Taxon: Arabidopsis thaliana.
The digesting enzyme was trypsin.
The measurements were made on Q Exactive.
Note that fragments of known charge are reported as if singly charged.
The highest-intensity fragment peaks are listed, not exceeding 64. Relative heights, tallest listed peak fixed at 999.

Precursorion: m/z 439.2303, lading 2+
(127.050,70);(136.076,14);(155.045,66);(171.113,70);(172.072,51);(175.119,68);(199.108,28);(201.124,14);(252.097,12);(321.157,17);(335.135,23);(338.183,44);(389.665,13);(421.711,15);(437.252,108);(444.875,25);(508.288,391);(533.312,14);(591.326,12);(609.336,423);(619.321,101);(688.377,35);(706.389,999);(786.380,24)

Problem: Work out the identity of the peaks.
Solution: imm Y 136.076, b(2)-NH3 155.045, AV internal 171.113, b(2) 172.072, y(1) 175.119, PT internal 199.108, b(3)-NH3 252.097, y(2)-NH3 321.157, y(2) 338.183, y(3) 437.252, y(4) 508.288, y(5)-H2O 591.326, y(5) 609.336, y(6)-H2O 688.377, y(6) 706.389

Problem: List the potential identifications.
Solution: GNPTAVYR - 99%